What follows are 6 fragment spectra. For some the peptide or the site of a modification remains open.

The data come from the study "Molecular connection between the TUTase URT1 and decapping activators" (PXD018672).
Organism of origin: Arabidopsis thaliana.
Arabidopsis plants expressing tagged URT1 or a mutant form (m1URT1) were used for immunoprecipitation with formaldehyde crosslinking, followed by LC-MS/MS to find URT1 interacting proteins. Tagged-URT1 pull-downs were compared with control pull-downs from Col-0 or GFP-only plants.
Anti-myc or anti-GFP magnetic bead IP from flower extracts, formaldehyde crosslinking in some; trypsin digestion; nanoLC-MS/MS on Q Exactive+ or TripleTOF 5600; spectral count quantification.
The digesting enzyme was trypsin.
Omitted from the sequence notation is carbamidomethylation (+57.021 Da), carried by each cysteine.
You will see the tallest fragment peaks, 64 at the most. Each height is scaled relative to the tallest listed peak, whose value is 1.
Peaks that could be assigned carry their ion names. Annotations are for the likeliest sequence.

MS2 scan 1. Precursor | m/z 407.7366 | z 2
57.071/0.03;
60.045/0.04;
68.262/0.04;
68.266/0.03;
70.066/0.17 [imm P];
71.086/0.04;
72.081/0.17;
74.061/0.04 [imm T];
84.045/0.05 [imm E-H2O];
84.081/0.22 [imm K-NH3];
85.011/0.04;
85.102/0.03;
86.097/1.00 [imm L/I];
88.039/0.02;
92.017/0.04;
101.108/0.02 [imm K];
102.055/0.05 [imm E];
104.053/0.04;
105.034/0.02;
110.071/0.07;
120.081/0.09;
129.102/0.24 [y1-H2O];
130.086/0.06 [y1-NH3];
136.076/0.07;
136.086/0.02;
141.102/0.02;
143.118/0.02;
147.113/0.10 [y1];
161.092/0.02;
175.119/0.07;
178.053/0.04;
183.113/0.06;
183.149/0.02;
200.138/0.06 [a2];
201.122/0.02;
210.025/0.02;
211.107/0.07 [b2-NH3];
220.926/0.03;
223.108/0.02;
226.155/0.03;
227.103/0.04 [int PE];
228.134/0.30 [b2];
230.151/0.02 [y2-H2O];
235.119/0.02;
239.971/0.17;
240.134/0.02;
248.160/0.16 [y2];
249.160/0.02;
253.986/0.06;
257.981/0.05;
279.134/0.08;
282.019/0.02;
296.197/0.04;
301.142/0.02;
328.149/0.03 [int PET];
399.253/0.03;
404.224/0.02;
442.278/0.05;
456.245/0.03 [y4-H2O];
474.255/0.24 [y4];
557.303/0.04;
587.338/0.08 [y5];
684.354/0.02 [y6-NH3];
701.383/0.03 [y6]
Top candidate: LNIPETK
Certainty: secure, 99%
Monoisotopic mass: 813.4596 Da; Mass error: -1.2 ppm

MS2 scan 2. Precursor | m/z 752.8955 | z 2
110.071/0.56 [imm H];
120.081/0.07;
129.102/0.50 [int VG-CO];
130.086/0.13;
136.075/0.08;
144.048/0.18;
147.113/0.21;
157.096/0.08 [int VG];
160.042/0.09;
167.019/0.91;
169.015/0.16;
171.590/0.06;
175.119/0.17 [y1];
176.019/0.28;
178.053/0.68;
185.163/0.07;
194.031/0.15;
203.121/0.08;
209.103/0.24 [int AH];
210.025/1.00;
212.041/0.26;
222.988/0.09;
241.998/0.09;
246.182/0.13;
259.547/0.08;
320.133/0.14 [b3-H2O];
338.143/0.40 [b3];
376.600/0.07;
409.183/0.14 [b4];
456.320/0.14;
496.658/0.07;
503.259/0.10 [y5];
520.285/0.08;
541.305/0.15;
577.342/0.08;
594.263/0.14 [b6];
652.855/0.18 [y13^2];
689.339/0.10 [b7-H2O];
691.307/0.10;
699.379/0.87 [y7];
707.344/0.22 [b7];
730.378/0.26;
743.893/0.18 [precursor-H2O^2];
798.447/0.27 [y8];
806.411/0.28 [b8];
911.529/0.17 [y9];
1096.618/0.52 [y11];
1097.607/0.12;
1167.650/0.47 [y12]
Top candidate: EAHAGQLVPVGSSPR
Certainty: secure, 99%
Monoisotopic mass: 1503.7794 Da; Mass error: -2.0 ppm

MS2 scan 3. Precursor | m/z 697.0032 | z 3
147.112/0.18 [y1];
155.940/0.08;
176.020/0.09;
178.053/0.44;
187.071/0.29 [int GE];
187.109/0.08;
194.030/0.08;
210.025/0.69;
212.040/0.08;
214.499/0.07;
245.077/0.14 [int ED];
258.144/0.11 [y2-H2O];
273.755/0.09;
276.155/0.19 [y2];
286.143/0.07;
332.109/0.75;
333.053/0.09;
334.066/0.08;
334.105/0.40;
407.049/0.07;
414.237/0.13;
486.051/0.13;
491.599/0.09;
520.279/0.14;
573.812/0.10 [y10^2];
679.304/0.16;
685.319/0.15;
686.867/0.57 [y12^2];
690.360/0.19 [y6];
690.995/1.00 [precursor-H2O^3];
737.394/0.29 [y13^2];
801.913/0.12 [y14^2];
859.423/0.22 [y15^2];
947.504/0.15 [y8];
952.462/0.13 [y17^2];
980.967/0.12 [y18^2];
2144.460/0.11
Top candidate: QGGEDETPEAKKELTAEEK
Certainty: secure, 99%
Monoisotopic mass: 2087.9859 Da; Mass error: +0.9 ppm

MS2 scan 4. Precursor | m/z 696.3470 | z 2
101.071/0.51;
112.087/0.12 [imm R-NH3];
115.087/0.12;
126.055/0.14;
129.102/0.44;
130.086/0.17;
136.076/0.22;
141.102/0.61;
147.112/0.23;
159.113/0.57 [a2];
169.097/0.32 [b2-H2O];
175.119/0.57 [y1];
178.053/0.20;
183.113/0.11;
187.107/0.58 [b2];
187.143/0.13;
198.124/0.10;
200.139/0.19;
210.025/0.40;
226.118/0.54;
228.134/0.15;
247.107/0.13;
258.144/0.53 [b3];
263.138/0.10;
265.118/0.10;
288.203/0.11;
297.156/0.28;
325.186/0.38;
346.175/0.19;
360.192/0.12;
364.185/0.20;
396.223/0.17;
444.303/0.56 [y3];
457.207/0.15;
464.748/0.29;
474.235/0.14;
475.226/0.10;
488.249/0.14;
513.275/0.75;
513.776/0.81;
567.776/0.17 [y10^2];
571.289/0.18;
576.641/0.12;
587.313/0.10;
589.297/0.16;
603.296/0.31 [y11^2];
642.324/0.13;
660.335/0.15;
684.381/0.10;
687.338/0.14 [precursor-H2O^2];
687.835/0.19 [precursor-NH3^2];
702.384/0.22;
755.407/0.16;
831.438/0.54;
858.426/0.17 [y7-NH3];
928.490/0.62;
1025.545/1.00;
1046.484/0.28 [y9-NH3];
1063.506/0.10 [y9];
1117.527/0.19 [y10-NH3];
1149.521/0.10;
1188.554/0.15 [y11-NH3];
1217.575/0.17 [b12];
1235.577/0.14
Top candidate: SVAAGMNAMDLRR
Certainty: probable, 90%
Monoisotopic mass: 1390.6809 Da; Mass error: -1.1 ppm

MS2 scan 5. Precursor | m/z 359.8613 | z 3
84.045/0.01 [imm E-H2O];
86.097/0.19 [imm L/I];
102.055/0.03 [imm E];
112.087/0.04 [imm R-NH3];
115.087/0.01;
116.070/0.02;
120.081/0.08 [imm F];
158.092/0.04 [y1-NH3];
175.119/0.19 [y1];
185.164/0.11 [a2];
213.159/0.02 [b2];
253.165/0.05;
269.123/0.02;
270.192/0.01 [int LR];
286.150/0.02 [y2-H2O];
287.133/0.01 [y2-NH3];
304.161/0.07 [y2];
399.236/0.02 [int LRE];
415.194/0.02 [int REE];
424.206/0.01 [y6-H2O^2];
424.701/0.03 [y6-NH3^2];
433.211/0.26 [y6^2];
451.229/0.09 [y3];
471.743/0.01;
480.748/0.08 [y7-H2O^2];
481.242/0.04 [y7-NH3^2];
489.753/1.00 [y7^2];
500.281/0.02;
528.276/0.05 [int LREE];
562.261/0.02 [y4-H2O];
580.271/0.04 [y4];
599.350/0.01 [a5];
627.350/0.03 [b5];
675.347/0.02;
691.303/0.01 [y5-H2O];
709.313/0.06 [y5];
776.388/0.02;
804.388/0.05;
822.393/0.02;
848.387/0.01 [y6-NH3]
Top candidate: VLREEFER
Certainty: secure, 99%
Monoisotopic mass: 1076.5615 Da; Mass error: +0.6 ppm

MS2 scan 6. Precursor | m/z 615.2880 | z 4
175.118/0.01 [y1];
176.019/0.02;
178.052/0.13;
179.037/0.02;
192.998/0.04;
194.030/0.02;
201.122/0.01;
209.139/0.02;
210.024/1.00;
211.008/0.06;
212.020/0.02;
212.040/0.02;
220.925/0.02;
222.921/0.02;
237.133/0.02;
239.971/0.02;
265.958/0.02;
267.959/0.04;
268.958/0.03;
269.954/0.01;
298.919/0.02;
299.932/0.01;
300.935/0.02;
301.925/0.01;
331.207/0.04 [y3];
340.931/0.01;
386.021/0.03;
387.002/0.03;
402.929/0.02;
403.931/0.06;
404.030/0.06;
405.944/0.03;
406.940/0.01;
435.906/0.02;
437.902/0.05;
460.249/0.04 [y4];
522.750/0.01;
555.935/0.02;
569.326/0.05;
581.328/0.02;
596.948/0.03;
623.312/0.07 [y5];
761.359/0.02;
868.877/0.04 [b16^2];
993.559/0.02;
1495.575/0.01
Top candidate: KLTGYGGEGGREWDDDVYEGVR
Certainty: uncertain, 60%